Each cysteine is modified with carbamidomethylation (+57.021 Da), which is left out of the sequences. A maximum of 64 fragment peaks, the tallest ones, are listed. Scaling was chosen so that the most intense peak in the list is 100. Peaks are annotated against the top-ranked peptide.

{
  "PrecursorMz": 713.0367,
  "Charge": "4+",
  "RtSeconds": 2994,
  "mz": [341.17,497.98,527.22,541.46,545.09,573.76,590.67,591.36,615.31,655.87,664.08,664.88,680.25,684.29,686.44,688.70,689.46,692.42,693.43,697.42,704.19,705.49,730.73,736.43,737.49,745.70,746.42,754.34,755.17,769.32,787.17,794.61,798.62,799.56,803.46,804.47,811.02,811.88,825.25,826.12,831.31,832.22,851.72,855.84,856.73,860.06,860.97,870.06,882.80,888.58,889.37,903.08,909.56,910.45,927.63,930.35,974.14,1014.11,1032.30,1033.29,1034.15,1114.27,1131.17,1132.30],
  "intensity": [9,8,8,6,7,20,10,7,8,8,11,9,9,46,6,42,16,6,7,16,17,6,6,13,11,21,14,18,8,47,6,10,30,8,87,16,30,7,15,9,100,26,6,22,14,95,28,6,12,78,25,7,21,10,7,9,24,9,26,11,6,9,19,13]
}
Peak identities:
831.31	y19^3
860.06	y13^2
803.46	y12^2
888.58	y21^3
769.32	y18^3
688.70	precursor-H3PO4^4
798.62	y19-H3PO4^3
811.02	y13-H3PO4^2
1032.30	b9
974.14	y15^2
745.70	y11^2
909.56	y14^2
573.76	y13^3
754.34	y12-H3PO4^2
1033.29	b9 iso1
341.17	b4-H2O
680.25	b12^2
527.22	b5-H2O
615.31	y10-H3PO4^2
927.63	b16-H3PO4^2
545.09	b5
692.42	y16^3
870.06	b15-H3PO4^2
730.73	y17^3
Peptide matches:
1) ADGDWDDQEVLDYFS(ph)DKES(ph)AKQK - 0.95
Modified residues: phosphorylation on S15 and phosphorylation on S19
Molecular formula: C116H171N29O51P2
Share of listed intensity explained: 59%
Bond coverage: 10 of 22
Neutral mass: 2848.118 Da
Order not fixed by the main ion series: A1-D2, G3-D4, Y13-K23

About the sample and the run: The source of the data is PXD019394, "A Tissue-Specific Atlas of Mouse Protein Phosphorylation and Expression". The material is from Mus musculus. The sample: run type: fraction series; material: testis; extract: phosphopeptides, SCX-IMAC enrichment; fraction: 8. The digesting enzyme was trypsin. Mass spectrometer: LTQ Orbitrap. Fragmentation method: CID. The fragment scans are low resolution (about ±0.5 m/z).